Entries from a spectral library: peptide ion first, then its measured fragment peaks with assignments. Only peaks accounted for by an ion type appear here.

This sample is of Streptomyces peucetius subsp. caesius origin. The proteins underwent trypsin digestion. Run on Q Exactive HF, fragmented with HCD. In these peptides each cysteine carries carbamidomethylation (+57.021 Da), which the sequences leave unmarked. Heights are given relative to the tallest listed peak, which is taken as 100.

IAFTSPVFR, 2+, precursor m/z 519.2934
(72.081 15) "imm V"
(74.061 2) "imm T"
(86.097 100) "imm L/I"
(112.087 3) "imm R-NH3"
(120.081 48) "imm F"
(157.134 33) "a2"
(158.092 3) "y1-NH3"
(169.134 3) "internal PV-CO"
(175.119 17) "y1"
(185.129 25) "b2"
(191.117 4) "internal AF-CO"
(197.129 6) "internal PV"
(219.112 3) "internal AF"
(221.129 6) "internal FT-CO"
(231.113 4) "internal FT-H2O"
(249.124 5) "internal FT"
(259.659 2) "y4++"
(294.170 2) "y5-H2O++"
(303.175 2) "y5++"
(305.161 2) "y2-NH3"
(332.196 2) "b3"
(404.234 2) "y3-NH3"
(418.227 2) "y7-H2O++"
(421.256 2) "y3"
(453.745 2) "y8-H2O++"
(501.279 4) "y4-NH3"
(605.341 21) "y5"
(688.383 2) "y6-H2O"
(706.388 23) "y6"
(835.443 2) "y7-H2O"
(853.458 24) "y7"
(924.496 9) "y8"
Match probability: 99%

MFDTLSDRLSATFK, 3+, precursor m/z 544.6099
(120.081 100) "imm F"
(129.102 39) "y1-H2O"
(130.086 31) "y1-NH3"
(147.113 36) "y1"
(173.129 2) "internal LS-CO"
(187.144 12) "internal TL-CO"
(197.128 4) "internal TL-H2O"
(201.123 4) "internal LS"
(215.139 7) "internal TL"
(235.108 6) "internal FD-CO"
(251.122 80) "a2"
(263.104 13) "internal FD"
(276.170 6) "y2-H2O"
(279.117 6) "b2"
(294.181 24) "y2"
(346.140 5) "internal FDT-H2O"
(364.150 8) "internal FDT"
(394.145 3) "b3"
(395.229 11) "y3"
(411.744 3) "y7++"
(466.269 4) "y4"
(512.777 7) "y9++"
(553.295 3) "y5"
(569.315 6) "y10++"
(569.821 7) "y10++ isotope"
(610.832 5) "y11-H2O++"
(619.841 18) "y11++"
(666.380 3) "y6"
(668.347 5) "y12-H2O++"
(677.355 27) "y12++"
(741.883 5) "y13-H2O++"
(742.370 3) "y13-NH3++"
(750.889 24) "y13++"
(822.479 4) "y7"
(937.516 3) "y8"
(1007.522 6) "y9-NH3"
(1024.545 15) "y9"
(1137.622 5) "y10"
(1238.674 3) "y11"
Match probability: 99%

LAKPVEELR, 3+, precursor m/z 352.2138
(84.045 5) "imm E-H2O"
(84.081 20) "imm K-NH3"
(86.097 100) "imm L/I"
(102.055 3) "imm E"
(112.088 3) "imm R-NH3"
(157.133 6) "a2"
(158.092 5) "y1-NH3"
(175.119 25) "y1"
(197.128 8) "b4-NH3++"
(200.139 7) "internal AK"
(288.203 20) "y2"
(371.710 5) "y6++"
(417.243 11) "y3"
(528.281 4) "y4-H2O"
(546.288 14) "y4"
(645.356 9) "y5"
(742.410 37) "y6"
Match probability: 99%